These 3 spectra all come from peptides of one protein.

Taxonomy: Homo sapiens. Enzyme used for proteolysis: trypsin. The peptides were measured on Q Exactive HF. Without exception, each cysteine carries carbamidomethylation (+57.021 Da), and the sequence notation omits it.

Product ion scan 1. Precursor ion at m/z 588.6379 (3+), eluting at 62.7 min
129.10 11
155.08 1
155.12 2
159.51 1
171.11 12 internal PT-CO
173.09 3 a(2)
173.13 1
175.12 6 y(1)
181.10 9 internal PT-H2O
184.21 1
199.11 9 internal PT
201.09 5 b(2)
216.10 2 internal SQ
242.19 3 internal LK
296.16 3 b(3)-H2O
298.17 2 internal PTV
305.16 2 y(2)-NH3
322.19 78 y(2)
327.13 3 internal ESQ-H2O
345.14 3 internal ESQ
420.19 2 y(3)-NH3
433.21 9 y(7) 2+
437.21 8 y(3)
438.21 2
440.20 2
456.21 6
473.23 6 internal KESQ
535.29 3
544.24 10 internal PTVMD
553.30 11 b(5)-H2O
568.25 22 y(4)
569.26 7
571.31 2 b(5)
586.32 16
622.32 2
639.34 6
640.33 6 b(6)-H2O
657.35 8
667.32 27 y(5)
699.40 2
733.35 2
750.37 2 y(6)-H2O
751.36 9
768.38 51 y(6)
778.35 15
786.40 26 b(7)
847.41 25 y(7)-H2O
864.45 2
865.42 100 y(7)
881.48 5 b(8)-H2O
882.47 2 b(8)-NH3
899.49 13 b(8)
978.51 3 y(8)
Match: EALKESQLPTVMDFR
Confidence: near certain

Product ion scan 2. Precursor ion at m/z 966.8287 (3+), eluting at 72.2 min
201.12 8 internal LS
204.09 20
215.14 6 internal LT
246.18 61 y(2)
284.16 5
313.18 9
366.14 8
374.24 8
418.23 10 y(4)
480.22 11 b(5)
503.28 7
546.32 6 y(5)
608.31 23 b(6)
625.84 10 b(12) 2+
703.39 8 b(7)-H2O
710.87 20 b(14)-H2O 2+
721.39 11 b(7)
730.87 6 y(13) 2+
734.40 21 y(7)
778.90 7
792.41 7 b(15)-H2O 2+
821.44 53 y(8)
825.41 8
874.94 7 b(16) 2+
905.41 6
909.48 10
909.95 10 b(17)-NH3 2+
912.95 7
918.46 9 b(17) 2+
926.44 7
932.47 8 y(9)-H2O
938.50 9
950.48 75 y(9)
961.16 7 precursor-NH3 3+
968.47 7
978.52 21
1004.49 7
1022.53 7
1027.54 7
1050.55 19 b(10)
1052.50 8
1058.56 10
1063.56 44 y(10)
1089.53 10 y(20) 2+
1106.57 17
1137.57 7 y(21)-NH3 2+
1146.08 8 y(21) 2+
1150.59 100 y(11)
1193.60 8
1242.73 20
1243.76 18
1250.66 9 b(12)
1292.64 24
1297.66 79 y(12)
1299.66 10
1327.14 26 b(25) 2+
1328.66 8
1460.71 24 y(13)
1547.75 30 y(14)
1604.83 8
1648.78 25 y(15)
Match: GAVDHKLSLESLTSYFSIESSTKGDVK
Confidence: near certain

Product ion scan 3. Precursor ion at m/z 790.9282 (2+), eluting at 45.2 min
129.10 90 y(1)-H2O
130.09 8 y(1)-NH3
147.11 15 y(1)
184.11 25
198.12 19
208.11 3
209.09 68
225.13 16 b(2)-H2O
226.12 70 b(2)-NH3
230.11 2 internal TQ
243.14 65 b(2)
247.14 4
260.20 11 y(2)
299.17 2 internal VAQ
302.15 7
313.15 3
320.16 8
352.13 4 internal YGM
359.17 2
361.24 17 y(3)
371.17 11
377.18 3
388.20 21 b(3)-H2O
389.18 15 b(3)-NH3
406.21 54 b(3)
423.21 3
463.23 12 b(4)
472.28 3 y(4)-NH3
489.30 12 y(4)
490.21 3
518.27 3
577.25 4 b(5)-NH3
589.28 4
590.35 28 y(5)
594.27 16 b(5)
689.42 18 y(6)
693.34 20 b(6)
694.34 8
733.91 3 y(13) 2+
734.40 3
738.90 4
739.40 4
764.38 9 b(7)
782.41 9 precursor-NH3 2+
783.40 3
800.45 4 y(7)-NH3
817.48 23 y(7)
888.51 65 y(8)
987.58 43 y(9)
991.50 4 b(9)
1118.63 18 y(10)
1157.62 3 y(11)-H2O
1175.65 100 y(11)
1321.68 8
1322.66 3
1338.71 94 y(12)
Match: NKYGMVAQVTQTLK
Confidence: near certain

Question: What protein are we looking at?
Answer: Apolipoprotein B-100 (APOB, P04114).